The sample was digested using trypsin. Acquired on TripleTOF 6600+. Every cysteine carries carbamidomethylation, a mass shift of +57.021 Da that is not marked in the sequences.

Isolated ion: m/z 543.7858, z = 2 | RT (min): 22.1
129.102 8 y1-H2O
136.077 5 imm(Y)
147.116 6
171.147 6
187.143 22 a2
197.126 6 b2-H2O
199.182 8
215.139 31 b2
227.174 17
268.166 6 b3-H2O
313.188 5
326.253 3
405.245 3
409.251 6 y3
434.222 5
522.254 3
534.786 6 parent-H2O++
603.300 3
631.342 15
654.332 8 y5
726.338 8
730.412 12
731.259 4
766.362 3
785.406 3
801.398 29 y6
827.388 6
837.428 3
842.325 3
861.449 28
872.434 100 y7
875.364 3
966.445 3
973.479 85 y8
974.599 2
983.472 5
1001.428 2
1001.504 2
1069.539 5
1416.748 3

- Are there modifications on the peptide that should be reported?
  No modifications to list.

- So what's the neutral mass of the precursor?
  1085.557 Da. Working: subtract the proton mass 1.00728 from the m/z, then multiply by 2.

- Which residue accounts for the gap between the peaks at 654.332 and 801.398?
  Taking the difference yields 147.066, in agreement with phenylalanine (F), residue mass 147.068.

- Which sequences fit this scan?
  ITAFNMYVK
P(correct): 99%

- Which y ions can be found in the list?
  y3, y5, y6, y7 and y8.

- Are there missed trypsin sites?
  It has none.

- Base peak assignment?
  That peak, m/z 872.434, is y7: the last 7 residues (AFNMYVK), charge 1+.